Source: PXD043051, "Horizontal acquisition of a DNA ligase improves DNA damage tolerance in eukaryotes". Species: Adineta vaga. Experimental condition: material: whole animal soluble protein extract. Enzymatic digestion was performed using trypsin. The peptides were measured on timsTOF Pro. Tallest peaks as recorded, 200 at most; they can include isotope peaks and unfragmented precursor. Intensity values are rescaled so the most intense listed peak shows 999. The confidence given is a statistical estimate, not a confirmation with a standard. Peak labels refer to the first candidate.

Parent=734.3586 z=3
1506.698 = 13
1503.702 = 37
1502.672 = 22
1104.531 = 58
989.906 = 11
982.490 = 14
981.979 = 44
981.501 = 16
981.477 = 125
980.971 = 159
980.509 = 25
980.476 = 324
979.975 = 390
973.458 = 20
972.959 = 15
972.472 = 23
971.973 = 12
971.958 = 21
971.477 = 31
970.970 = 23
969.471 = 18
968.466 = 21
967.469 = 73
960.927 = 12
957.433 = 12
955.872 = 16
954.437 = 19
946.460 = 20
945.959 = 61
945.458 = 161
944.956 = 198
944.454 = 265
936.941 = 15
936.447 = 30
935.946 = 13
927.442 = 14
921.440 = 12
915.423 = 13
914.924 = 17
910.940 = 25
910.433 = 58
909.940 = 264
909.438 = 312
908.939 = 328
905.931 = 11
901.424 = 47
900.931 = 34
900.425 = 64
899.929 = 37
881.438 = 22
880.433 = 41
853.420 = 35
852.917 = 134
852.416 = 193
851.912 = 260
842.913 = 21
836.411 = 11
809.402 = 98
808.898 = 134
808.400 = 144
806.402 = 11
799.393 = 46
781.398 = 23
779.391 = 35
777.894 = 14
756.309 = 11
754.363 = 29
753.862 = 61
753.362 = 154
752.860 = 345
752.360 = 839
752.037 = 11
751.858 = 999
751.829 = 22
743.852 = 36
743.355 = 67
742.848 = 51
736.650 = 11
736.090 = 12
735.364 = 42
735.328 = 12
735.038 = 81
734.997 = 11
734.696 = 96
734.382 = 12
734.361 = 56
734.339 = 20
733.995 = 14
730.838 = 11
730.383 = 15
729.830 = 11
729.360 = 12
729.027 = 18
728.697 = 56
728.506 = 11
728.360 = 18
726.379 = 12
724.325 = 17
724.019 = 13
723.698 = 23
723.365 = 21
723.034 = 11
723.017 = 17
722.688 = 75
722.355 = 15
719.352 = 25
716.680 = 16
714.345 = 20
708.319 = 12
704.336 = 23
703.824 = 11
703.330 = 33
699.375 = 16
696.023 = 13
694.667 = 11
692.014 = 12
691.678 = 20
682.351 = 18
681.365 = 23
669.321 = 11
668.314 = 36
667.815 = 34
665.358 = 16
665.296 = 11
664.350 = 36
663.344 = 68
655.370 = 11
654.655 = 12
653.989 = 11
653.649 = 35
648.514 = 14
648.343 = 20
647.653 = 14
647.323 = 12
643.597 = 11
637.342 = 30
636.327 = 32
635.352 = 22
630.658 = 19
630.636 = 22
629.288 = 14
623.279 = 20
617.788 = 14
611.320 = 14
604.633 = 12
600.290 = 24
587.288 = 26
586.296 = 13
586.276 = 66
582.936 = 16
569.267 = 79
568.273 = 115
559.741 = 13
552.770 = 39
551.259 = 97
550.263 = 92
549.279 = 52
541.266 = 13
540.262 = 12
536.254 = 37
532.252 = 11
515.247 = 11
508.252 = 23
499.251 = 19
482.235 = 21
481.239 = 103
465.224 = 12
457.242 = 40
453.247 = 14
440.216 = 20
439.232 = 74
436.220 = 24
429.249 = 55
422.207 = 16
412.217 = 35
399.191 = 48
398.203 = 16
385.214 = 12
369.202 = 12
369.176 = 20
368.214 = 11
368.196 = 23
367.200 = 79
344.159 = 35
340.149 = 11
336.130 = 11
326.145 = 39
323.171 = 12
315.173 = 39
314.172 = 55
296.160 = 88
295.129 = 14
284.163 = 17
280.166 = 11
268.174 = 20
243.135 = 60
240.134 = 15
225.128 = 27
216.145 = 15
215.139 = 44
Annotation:
215.139	a2
225.128	b2-H2O
243.135	b2
296.160	b3-H2O
314.172	b3
326.145	HST internal
344.159	AANS internal
367.200	b4-H2O
385.214	b4
399.191	PASE[Methyl] internal
412.217	NSIP internal
481.239	b5-H2O
499.251	b5
532.252	y4-NH3
549.279	y4
552.770	y9++
568.273	b6-H2O
569.267	b6-NH3
586.276	b6
623.279	PASE[Methyl]HS internal
648.343	y5
653.649	y18+++
653.989	y18+++ iso1
667.815	y11++
668.314	y11++ iso1
681.365	b7-H2O
682.351	b7-NH3
699.375	b7
703.330	y12++
728.360	precursor-H2O+++
728.697	precursor-NH3+++
729.027	precursor-NH3+++ iso1
729.360	precursor-NH3+++ iso2
734.361	precursor+++
734.696	precursor+++ iso1
742.848	y13-H2O++
743.355	y13-NH3++
743.852	y13-NH3++ iso1
751.858	y13++
752.360	y13++ iso1
752.860	y13++ iso2
753.362	y13++ iso3
779.391	y6
799.393	y14-H2O++
808.400	y14++
808.898	y14++ iso1
809.402	y14++ iso2
842.913	y15-H2O++
851.912	y15++
852.416	y15++ iso1
852.917	y15++ iso2
853.420	y15++ iso3
880.433	y7
881.438	y7 iso1
899.929	y16-H2O++
900.425	y16-NH3++
900.931	y16-NH3++ iso1
901.424	y16-NH3++ iso2
908.939	y16++
909.438	y16++ iso1
909.940	y16++ iso2
935.946	y17-NH3++
944.454	y17++
944.956	y17++ iso1
945.458	y17++ iso2
945.959	y17++ iso3
954.437	b18-H2O++
967.469	y8
968.466	y8 iso1
969.471	y8 iso2
970.970	y18-H2O++
971.477	y18-NH3++
971.973	y18-NH3++ iso1
972.472	y18-NH3++ iso2
979.975	y18++
980.476	y18++ iso1
980.971	y18++ iso2
981.477	y18++ iso3
1104.531	y9
Candidate: EIAANSIPASE[Methyl]HSTMVSWTR
Conf.: 90%
Not ruled out: none in contention
Formula: C94H149N27O32S | Calculated mass: 2200.0583 Da | Precursor error: -2.0 ppm | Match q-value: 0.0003